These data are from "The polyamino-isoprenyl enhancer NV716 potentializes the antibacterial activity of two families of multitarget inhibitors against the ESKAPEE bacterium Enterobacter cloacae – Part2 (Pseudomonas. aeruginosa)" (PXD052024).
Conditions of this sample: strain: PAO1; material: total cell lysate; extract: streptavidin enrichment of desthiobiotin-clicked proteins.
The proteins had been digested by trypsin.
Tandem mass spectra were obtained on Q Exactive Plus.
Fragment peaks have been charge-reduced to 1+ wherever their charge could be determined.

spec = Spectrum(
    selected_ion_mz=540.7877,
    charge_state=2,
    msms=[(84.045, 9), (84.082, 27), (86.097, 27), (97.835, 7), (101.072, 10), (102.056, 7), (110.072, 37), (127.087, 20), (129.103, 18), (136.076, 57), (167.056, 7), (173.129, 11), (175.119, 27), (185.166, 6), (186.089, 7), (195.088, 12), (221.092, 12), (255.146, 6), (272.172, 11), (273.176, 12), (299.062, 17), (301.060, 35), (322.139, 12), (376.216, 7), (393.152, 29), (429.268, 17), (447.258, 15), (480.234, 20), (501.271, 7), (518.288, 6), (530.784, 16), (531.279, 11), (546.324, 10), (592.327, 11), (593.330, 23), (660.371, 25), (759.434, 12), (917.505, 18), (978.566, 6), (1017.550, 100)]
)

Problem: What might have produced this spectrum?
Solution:
1. YGTVNVAASAK | 0.99

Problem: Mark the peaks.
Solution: [(376.216, "y4"), (447.258, "y5"), (546.324, "y6"), (660.371, "y7"), (759.434, "y8"), (917.505, "y10"), (221.092, "b2"), (322.139, "b3"), (129.103, "y1-H2O"), (84.082, "immonium K-NH3"), (136.076, "immonium Y")]

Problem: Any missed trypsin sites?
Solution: The peptide contains none.

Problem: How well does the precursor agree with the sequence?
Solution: A theoretical m/z of 540.7878 puts the error at -0.3 ppm.